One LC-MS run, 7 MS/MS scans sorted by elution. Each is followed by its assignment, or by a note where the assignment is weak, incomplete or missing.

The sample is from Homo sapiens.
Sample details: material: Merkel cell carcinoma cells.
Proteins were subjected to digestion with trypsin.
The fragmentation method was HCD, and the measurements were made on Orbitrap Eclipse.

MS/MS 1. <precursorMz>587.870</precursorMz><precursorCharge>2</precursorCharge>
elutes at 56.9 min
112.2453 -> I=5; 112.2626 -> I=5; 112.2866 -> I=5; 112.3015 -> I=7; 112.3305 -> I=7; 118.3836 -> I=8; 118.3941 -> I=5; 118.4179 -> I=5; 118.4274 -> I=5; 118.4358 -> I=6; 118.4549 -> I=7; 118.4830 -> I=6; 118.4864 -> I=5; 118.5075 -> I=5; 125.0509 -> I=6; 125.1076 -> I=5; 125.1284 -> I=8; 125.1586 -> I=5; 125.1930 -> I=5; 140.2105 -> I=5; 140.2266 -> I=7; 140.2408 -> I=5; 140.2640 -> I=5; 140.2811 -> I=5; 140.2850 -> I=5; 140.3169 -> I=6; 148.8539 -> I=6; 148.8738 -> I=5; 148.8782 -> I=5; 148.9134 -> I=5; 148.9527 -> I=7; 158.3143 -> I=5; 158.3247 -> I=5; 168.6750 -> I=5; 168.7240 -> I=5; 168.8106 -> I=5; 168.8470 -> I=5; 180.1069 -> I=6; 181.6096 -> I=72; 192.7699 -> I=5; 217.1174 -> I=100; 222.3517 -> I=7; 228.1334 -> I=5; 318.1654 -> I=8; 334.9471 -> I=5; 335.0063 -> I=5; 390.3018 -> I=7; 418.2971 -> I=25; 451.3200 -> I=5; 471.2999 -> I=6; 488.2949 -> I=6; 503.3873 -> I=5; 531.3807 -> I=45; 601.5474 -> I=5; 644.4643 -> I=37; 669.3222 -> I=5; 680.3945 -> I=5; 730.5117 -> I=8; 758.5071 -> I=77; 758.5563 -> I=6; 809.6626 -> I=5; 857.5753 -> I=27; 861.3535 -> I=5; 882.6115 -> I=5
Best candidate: (tmtpro)-LLLNVTPT
How sure: confident
Mods: a TMTpro tag on the N-terminus
Theoretical neutral mass: 1173.7294 Da
Peptide ends: one end was not made by the enzyme
Fragment matches: {"y2": 217.1174, "int(LN)": 228.1334, "y3": 318.1654, "a1": 390.3018, "b1": 418.2971, "a2": 503.3873, "b2": 531.3807, "b3": 644.4643, "a4": 730.5117, "b4": 758.5071, "b5": 857.5753}

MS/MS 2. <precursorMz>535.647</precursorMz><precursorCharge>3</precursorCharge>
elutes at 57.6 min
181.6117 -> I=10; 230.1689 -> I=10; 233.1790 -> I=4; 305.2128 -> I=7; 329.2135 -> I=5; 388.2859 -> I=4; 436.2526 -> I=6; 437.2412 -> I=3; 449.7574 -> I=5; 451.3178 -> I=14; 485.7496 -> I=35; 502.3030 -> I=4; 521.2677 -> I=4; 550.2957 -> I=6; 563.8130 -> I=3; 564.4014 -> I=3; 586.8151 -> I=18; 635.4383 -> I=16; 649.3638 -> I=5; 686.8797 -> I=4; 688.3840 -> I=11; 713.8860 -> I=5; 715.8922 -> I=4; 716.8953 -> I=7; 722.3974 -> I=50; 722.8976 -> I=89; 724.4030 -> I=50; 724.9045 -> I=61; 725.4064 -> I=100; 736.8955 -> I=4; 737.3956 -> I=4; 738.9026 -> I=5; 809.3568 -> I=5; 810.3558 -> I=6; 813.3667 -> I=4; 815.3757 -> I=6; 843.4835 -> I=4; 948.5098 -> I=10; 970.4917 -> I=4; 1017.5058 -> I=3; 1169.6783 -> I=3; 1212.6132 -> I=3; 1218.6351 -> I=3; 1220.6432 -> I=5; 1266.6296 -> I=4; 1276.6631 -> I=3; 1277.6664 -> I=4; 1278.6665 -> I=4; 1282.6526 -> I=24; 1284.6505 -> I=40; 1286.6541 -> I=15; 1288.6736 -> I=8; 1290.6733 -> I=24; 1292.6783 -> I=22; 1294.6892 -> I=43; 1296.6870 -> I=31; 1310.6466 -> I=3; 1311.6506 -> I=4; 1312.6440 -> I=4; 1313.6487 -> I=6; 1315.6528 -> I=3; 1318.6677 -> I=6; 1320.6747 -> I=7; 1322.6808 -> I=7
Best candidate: (tmtpro)-MNVLADALK(tmtpro) and a sodium ion in place of a proton (+21.982 Da), position not fixed by the fragments
How sure: tentative
Fragment matches: {"whole tag": 305.2128, "b1": 436.2526, "y1": 451.3178, "b2": 550.2957, "y2": 564.4014, "y3": 635.4383, "b3": 649.3638, "y5": 843.4835, "b6": 970.4917, "y8": 1169.6783}

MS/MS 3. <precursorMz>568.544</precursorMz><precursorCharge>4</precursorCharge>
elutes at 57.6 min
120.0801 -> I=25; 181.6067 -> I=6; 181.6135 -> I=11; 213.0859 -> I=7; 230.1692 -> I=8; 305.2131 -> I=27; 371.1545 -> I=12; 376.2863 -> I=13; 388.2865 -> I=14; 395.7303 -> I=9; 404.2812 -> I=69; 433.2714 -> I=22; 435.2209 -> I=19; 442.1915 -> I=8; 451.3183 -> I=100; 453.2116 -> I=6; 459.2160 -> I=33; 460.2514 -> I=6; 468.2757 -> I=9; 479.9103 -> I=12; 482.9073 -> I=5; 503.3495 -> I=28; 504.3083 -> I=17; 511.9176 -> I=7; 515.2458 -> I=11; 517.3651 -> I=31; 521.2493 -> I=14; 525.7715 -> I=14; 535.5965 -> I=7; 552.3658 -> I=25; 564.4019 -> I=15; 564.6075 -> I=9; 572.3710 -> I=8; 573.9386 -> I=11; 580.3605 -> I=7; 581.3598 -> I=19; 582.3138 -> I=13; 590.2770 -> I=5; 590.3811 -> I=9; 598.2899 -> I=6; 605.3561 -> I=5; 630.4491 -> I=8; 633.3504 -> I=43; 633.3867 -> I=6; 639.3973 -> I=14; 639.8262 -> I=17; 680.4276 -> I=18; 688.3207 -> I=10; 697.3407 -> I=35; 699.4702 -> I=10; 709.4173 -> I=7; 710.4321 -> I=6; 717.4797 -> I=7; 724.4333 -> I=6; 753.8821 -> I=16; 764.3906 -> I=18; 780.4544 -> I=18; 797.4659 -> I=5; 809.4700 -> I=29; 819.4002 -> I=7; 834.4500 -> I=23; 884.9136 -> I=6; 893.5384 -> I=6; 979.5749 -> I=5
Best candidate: (tmtpro)-VVSEDFLQDVSASTK(tmtpro) with a calcium ion in place of two protons (+37.947 Da) (unlocalised)
How sure: fairly confident
Fragment matches: {"F immonium": 120.0801, "whole tag": 305.2131, "a1": 376.2863, "b1": 404.2812, "y1": 451.3183, "b2": 503.3495, "y2": 552.3658, "b3-H2O": 572.3710, "b3": 590.3811, "y3": 639.3973, "y4": 710.4321, "y5": 797.4659, "b5": 834.4500, "y13 2+": 884.9136}

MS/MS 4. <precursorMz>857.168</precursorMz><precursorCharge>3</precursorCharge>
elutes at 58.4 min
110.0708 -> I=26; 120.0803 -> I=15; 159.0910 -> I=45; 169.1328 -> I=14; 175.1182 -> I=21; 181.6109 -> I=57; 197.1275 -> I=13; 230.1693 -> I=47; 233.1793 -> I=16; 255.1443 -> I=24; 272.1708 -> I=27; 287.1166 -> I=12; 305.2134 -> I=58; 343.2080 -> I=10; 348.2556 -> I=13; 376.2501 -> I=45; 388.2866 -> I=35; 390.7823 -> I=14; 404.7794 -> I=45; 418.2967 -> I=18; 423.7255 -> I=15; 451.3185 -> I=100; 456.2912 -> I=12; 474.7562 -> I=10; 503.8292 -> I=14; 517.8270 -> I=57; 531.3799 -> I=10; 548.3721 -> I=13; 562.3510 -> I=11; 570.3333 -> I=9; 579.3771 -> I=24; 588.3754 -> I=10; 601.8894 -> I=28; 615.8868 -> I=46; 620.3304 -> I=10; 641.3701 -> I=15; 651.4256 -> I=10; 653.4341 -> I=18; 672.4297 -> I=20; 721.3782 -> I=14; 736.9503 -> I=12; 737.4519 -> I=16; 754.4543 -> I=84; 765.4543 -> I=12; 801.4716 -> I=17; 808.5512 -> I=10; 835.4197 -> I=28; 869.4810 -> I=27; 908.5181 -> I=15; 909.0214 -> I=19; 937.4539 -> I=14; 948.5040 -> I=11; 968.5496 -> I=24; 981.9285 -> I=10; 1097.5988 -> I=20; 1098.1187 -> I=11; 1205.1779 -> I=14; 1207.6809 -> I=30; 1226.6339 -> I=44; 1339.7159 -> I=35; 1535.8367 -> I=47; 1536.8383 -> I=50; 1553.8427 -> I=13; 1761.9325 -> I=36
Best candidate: (tmtpro)-AK(tmtpro)PEPVIEEVDLANLAPR
How sure: confident
Mods: a TMTpro tag on the N-terminus and a TMTpro tag on K2
Theoretical neutral mass: 2568.4772 Da
Peptide ends: one end was not made by the enzyme
Fragment matches: {"int(PV-CO)": 169.1328, "y1": 175.1182, "int(PV)": 197.1275, "y2-NH3": 255.1443, "y2": 272.1708, "whole tag": 305.2134, "y3": 343.2080, "a1": 348.2556, "b1": 376.2501, "b2 2+": 404.7794, "y4": 456.2912, "b4 2+": 517.8270, "y5": 570.3333, "b6 2+": 615.8868, "y6": 641.3701, "b7 2+": 672.4297, "b8 2+": 736.9503, "b8 2+ isotope": 737.4519, "y7": 754.4543, "b9 2+": 801.4716, "b2": 808.5512, "y8": 869.4810, "b11 2+": 908.5181, "b11 2+ isotope": 909.0214, "y9": 968.5496, "y10": 1097.5988, "y11": 1226.6339, "y12": 1339.7159, "y14": 1535.8367, "y14 isotope": 1536.8383, "y16": 1761.9325}

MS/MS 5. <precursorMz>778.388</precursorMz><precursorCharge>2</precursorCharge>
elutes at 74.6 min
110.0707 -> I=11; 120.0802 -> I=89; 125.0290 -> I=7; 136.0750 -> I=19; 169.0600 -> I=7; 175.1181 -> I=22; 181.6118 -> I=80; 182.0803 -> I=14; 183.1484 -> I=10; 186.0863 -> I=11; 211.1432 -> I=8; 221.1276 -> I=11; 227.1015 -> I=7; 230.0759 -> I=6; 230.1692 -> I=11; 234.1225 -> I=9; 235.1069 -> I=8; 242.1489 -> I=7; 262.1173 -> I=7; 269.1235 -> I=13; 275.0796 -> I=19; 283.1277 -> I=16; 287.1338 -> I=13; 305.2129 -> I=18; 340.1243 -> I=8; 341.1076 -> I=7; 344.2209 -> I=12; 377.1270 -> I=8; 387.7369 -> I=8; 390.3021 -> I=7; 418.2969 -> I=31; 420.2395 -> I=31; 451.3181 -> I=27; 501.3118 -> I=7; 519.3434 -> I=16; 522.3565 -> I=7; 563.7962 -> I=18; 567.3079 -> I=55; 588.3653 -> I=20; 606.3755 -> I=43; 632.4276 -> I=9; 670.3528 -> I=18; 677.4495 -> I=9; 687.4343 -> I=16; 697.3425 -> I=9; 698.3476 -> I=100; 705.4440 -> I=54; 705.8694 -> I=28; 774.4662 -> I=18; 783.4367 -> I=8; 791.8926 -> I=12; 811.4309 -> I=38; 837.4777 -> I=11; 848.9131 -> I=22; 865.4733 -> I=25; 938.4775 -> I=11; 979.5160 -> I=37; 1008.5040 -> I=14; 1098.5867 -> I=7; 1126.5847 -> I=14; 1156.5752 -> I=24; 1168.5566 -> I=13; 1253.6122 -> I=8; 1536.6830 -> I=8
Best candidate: (tmtpro)-ITSVC(cam)NFFTY
How sure: confident
Mods: a TMTpro tag on the N-terminus and carbamidomethylation on C5
Theoretical neutral mass: 1554.7713 Da
Peptide ends: one end was not made by the enzyme
Fragment matches: {"F immonium": 120.0802, "Y immonium": 136.0750, "y1": 182.0803, "y2": 283.1277, "whole tag": 305.2129, "a1": 390.3021, "b1": 418.2969, "b2": 519.3434, "b3-H2O": 588.3653, "b3": 606.3755, "a4": 677.4495, "b4-H2O": 687.4343, "b4": 705.4440, "a5": 837.4777, "b5": 865.4733, "b6": 979.5160, "a7": 1098.5867, "b7": 1126.5847}

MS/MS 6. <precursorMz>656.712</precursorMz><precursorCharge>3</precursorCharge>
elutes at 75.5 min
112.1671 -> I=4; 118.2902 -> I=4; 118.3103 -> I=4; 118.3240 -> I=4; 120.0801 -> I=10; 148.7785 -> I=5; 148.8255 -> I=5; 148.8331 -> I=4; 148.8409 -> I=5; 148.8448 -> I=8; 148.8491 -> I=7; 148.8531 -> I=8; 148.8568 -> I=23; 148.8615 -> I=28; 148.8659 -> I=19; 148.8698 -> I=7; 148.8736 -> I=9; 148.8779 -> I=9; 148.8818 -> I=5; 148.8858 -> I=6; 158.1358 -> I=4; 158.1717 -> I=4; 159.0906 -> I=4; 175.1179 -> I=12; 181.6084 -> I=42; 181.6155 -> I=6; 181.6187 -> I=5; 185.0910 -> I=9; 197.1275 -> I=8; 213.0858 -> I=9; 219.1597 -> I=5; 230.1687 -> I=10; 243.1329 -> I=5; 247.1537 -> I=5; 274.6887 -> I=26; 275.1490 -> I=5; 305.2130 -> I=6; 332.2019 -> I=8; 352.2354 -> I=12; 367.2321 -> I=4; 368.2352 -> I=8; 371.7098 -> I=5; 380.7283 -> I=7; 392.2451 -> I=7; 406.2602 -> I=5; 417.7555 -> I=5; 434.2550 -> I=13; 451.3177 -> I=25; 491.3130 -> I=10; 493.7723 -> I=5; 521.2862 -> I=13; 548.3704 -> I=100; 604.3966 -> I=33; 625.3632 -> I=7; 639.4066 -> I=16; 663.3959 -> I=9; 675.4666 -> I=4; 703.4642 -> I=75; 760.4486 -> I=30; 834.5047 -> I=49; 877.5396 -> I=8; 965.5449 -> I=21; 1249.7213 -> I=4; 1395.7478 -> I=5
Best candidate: (tmtpro)-SVLVMMLEPDPK(tmtpro) as its M+1 isotope
How sure: confident
Mods: a TMTpro tag on the N-terminus and a TMTpro tag on K12
Theoretical neutral mass: 1966.1128 Da
Fragment matches: {"int(PD-CO)": 185.0910, "int(PD)": 213.0858, "int(LE)": 243.1329, "y2 2+": 274.6887, "whole tag": 305.2130, "y3 2+": 332.2019, "y4 2+": 380.7283, "b1": 392.2451, "y1": 451.3177, "b2": 491.3130, "y2": 548.3704, "b3": 604.3966, "y3": 663.3959, "a4": 675.4666, "b4": 703.4642, "y4": 760.4486, "b5": 834.5047, "b6": 965.5449}

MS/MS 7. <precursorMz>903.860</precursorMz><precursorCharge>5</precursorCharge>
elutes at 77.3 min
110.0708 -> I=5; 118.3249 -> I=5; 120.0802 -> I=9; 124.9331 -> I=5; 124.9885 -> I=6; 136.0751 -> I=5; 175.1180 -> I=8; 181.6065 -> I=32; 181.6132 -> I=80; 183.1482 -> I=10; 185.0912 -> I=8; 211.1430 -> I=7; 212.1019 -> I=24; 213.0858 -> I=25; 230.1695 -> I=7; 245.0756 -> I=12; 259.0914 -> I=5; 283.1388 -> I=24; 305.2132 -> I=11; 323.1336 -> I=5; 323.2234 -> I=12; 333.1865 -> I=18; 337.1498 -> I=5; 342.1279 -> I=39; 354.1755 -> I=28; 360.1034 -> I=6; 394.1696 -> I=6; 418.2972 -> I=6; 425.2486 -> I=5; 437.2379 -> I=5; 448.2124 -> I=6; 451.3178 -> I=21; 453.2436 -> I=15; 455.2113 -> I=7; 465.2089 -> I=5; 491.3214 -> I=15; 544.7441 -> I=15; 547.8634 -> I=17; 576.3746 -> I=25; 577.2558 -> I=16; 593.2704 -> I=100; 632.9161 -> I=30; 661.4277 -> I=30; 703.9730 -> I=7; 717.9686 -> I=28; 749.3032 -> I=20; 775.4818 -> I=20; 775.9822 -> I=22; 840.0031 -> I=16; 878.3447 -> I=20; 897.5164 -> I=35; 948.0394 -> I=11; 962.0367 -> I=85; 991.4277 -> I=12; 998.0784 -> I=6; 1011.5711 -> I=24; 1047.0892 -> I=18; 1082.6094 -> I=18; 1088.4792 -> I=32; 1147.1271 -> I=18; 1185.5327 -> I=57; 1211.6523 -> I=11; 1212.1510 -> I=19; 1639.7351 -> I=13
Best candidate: (tmtpro)-MIK(tmtpro)LGLGIDEDEVAAEEPNAAVPDEIPPLEGDEDASR as its M+2 isotope
How sure: fairly confident
Runners-up: (tmtpro)-MIK(tmtpro)LGLGIDEDEVAAEEPN(deam)AAVPDEIPPLEGDEDASR as its M+1 isotope (doubtful)
Mods: a TMTpro tag on the N-terminus and a TMTpro tag on K3
Theoretical neutral mass: 4512.2715 Da
Fragment matches (top candidate): {"y1": 175.1180, "int(IP-CO)": 183.1482, "int(PD-CO)": 185.0912, "int(IP)": 211.1430, "int(PN)": 212.1019, "int(PD)": 213.0858, "int(DE)": 245.0756, "int(EE)": 259.0914, "int(PNA)": 283.1388, "whole tag": 305.2132, "y3": 333.1865, "int(PDE)": 342.1279, "int(PNAA)": 354.1755, "int(DED)": 360.1034, "int(EIPP)": 437.2379, "y4": 448.2124, "int(PNAAV)": 453.2436, "int(PDEI)": 455.2113, "b3 2+": 491.3214, "y10 2+": 544.7441, "b4 2+": 547.8634, "b5 2+": 576.3746, "y5": 577.2558, "y11 2+": 593.2704, "b6 2+": 632.9161, "b7 2+": 661.4277, "b8 2+": 717.9686, "y7": 749.3032, "b9 2+": 775.4818, "b9 2+ isotope": 775.9822, "b10 2+": 840.0031, "y8": 878.3447, "b11 2+": 897.5164, "b12 2+": 962.0367, "y9": 991.4277, "b13 2+": 1011.5711, "b14 2+": 1047.0892, "b15 2+": 1082.6094, "y10": 1088.4792, "b16 2+": 1147.1271, "y11": 1185.5327, "b17 2+": 1211.6523, "b17 2+ isotope": 1212.1510, "y15": 1639.7351}